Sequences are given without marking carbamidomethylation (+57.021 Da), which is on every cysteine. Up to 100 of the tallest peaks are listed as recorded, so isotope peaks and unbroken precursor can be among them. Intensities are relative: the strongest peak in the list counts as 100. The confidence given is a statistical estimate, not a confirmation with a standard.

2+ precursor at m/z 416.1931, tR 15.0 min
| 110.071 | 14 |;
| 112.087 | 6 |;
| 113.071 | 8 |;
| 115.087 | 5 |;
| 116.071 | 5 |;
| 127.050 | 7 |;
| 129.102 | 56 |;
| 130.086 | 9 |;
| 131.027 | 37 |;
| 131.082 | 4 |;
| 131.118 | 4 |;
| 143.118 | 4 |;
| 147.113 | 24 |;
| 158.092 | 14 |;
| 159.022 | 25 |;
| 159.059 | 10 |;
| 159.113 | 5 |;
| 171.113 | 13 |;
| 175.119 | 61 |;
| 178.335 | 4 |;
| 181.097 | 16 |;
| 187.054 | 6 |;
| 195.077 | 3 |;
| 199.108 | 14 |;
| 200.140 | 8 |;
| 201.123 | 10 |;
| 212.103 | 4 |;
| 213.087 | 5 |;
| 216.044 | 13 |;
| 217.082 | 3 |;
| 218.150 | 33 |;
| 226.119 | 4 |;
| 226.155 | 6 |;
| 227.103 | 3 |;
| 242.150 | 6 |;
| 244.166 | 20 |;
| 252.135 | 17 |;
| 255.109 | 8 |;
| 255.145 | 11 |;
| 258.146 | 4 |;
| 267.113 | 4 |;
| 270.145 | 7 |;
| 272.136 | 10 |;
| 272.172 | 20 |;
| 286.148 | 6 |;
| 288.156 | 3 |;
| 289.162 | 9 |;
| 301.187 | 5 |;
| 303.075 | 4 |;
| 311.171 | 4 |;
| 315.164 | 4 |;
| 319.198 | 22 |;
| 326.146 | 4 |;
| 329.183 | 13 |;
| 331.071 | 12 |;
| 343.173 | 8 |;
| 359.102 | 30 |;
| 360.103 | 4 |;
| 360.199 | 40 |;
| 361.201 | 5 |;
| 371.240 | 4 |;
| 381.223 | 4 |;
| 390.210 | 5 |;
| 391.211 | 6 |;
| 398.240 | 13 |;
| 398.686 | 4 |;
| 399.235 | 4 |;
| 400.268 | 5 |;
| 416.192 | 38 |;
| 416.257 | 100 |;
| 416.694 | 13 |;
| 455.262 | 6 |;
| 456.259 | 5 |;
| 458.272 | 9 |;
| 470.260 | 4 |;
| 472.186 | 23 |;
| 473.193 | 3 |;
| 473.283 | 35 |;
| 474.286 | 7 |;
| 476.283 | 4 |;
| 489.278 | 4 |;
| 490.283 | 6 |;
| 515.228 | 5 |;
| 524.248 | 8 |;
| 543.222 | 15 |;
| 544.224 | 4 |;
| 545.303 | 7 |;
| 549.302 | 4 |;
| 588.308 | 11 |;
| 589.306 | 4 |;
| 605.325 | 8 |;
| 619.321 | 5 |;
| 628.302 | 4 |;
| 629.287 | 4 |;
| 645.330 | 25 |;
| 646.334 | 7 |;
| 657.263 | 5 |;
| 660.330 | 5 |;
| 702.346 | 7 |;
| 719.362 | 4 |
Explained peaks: none made
Peptide matches: none found

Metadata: The sample derives from Homo sapiens. Sample conditions: strain: HEK293T; material: cells; genotype: overexpression of Flag-tagged Amuc_2172; treatment: bait: Flag-Amuc_2172; extract: anti-Flag immunoprecipitation. The enzyme used for digestion was trypsin. How were the spectra acquired? On Orbitrap Fusion Lumos, using HCD.